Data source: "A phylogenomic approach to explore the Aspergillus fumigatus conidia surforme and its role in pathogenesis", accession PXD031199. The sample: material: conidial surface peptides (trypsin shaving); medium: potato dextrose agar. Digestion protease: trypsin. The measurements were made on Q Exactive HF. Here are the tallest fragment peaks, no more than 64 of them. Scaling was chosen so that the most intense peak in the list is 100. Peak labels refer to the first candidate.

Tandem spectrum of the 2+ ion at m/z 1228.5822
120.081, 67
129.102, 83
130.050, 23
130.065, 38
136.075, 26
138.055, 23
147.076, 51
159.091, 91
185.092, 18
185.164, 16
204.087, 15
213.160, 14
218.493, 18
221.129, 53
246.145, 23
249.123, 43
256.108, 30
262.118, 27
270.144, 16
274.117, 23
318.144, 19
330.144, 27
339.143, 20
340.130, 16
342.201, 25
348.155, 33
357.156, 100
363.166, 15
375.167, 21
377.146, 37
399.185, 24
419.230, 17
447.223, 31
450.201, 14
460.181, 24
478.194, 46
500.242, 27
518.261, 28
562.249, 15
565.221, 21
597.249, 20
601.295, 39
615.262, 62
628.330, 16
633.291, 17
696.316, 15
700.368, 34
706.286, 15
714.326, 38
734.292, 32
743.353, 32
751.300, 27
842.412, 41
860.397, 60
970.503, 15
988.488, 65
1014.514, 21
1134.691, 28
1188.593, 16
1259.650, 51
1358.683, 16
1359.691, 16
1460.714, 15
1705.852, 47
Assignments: 147.08 is y_1 | 246.15 is y_2 | 860.40 is y_8 | 988.49 is y_9 | 1188.59 is y_11 | 1259.65 is y_12 | 1705.85 is y_16 | 274.12 is b_2 | 375.17 is b_3 | 751.30 is b_6 | 130.05 is y_1-NH3 | 256.11 is b_2-H2O | 357.16 is b_3-H2O | 270.14 is internal-PAT | 330.14 is internal-PSY-H2O | 348.16 is internal-PSY | 363.17 is internal-TFN | 377.15 is internal-FND | 399.19 is internal-PATE | 447.22 is internal-PSYV | 478.19 is internal-TFND | 518.26 is internal-PSYVA | 615.26 is internal-PATETD | 120.08 is imm. F | 136.08 is imm. Y | 159.09 is imm. W
Best hit: WSTFNDPSYVATVKPATETDVQ [0.90]
PTMs: none
Formula: C110H162N26O38
Calculated monoisotopic mass: 2455.1543 Da
Precursor mass error: -1.8 ppm
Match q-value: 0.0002
Source protein: FAD-linked oxidoreductase fmqD (fmqD, Q4WLW6)
Residues: 64-85
Precursor neutral mass: 2455.150 Da
Termini: one end was not made by the enzyme
Order not shown by the fragments: W1-S2, F4-D6, P7-V10, T12-V13, P15-D20